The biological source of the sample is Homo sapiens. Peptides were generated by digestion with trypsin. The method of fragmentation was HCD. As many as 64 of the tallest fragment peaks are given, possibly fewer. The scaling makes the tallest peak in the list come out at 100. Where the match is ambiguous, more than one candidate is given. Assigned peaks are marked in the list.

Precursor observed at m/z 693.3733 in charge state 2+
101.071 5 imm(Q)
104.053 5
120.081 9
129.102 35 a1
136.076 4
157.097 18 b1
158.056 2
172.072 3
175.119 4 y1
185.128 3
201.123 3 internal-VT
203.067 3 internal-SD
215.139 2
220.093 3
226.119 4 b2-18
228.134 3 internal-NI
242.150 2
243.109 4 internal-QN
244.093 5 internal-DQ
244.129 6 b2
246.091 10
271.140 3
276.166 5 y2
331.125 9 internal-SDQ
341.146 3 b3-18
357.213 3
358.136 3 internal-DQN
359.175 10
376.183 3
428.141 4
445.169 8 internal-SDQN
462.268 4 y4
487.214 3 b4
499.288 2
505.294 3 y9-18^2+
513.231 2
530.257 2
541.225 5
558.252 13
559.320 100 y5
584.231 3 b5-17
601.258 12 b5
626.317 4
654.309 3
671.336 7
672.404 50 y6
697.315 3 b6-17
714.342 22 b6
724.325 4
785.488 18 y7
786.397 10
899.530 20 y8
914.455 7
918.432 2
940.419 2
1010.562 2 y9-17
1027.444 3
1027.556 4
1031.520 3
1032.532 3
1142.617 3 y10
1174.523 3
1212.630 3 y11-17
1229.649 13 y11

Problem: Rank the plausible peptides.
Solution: (+43.01)-ISDQNIIPSVTR
Est. probability: 99%